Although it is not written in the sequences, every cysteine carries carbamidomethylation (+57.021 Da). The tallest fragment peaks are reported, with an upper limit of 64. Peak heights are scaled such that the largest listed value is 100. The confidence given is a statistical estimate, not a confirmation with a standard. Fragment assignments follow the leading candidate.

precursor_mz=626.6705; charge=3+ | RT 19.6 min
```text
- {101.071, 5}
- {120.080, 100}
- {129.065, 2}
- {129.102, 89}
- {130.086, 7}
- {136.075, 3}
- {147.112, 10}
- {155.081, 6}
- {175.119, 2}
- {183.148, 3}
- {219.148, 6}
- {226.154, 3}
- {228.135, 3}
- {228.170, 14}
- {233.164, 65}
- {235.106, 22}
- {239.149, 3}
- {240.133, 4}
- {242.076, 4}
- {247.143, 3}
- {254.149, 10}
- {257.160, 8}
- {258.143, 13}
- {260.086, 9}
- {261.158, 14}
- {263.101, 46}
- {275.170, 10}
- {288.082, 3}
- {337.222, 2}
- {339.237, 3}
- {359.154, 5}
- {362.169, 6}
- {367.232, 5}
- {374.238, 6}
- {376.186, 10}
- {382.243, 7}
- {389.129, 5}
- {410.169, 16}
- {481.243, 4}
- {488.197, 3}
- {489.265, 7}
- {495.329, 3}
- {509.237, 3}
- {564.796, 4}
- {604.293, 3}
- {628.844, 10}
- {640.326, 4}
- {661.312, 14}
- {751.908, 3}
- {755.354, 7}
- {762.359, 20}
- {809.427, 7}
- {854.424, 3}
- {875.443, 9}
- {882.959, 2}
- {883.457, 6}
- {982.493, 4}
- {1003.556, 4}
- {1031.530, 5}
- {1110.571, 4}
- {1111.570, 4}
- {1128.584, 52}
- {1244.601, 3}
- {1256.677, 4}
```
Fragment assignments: 147.112 [y1 +K] | 275.170 [y2 +Q] | 374.238 [y3 +V] | 489.265 [y4 +D] | 604.293 [y5 +D] | 661.312 [y6 +G] | 762.359 [y7 +T] | 875.443 [y8 +I] | 1031.530 [y10 +GV] | 1128.584 [y11 +P] | 564.796 [y11^2+] | 1256.677 [y12 +K] | 628.844 [y12^2+] | 751.908 [y14^2+ +FV] | 809.427 [y15^2+ +D] | 882.959 [y16^2+ +F] | 261.158 [b2 +IF] | 376.186 [b3 +D] | 1003.556 [b9] | 129.102 [y1-H2O] | 130.086 [y1-NH3] | 257.160 [y2-H2O] | 258.143 [y2-NH3] | 1110.571 [y11-H2O] | 233.164 [a2] | 155.081 [PG internal] | 219.148 [FV-CO internal] | 226.154 [KP internal] | 228.135 [VQ internal] | 228.170 [VK internal] | 235.106 [FD-CO internal] | 247.143 [FV internal] | 254.149 [PGV internal] | 263.101 [FD internal] | 288.082 [GDD internal] | 362.169 [DFV internal] | 367.232 [PGVI internal] | 382.243 [VKPG internal] | 389.129 [TGDD internal] | 410.169 [FDF internal] | 509.237 [FDFV internal] | 101.071 [immonium Q] | 120.080 [immonium F] | 1111.570 [y11-H2O M+1]
Candidates, best first:
* IFDFVKPGVITGDDVQK, 99%
Theoretical neutral mass: 1876.9935 Da; Share of listed intensity explained: 89%; Bond coverage: 14 of 16; Residues whose order the peaks leave open: F4-V5, G8-V9

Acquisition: The digestion used trypsin. The instrument in this experiment was Q Exactive HF; ions were fragmented by HCD.